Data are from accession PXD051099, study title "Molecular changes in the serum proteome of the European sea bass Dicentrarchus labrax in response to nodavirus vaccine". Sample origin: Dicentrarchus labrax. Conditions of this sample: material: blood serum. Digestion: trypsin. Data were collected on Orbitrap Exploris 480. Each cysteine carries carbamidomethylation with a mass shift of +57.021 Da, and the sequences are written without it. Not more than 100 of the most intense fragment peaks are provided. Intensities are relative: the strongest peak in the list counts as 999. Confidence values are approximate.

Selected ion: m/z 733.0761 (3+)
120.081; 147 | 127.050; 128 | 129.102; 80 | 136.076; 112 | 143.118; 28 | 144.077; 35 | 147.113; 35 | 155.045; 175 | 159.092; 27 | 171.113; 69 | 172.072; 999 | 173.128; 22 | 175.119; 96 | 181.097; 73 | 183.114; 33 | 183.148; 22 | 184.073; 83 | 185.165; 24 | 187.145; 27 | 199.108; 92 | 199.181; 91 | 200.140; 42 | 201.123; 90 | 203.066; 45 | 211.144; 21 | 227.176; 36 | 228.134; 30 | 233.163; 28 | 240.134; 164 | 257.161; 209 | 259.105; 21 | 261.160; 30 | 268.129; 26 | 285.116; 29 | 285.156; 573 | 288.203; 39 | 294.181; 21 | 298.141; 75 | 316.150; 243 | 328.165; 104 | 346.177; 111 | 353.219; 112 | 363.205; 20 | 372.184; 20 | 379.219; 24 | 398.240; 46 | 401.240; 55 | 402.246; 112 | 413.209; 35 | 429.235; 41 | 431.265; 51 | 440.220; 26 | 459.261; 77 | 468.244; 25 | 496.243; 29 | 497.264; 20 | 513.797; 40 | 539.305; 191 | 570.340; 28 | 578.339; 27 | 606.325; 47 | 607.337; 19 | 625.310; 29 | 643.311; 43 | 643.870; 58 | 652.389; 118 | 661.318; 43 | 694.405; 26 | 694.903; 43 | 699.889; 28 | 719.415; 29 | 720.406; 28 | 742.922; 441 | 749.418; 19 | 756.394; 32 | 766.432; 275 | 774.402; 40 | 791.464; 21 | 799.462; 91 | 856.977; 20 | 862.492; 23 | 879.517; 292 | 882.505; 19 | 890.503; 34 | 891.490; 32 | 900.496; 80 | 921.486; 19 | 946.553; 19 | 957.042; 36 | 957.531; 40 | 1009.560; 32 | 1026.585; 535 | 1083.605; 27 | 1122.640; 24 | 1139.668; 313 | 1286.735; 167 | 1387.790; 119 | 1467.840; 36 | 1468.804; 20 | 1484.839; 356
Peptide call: GNIISDLPTFLFLNLHNLR
Estimated probability: 0.99
Chemical formula: C102H161N27O27; Calculated mass: 2196.2055 Da; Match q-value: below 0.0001; Species: Dicentrarchus labrax; Order not fixed by the main ion series: G1-N2
Annotated peaks: {"120.081": "immonium F", "144.077": "a2", "155.045": "b2-NH3", "171.113": "PT-CO internal", "172.072": "b2", "173.128": "IS-CO internal", "175.119": "y1", "181.097": "PT-H2O internal", "183.114": "IS-H2O internal", "183.148": "LP-CO internal", "199.108": "PT internal", "199.181": "II-CO internal", "200.140": "NI-CO internal", "201.123": "IS internal", "203.066": "SD internal", "211.144": "LP internal", "227.176": "II internal", "228.134": "NI internal", "233.163": "FL-CO internal", "257.161": "a3", "261.160": "FL internal", "268.129": "b3-NH3", "285.156": "b3", "288.203": "y2", "298.141": "ISD-H2O internal", "316.150": "ISD internal", "328.165": "PTF-H2O internal", "346.177": "PTF internal", "398.240": "b4", "402.246": "y3", "429.235": "IISD internal", "459.261": "LPTF internal", "468.244": "b5-NH3", "513.797": "y8²⁺", "539.305": "y4", "570.340": "y9²⁺", "606.325": "PTFLF internal", "643.870": "y10²⁺", "652.389": "y5", "719.415": "PTFLFL internal", "742.922": "y12²⁺", "766.432": "y6", "799.462": "y13²⁺", "856.977": "y14²⁺", "862.492": "y7-NH3", "879.517": "y7", "891.490": "y15-H2O²⁺", "900.496": "y15²⁺", "957.042": "y16²⁺", "1009.560": "y8-NH3", "1026.585": "y8", "1122.640": "y9-NH3", "1139.668": "y9", "1286.735": "y10", "1387.790": "y11", "1484.839": "y12"}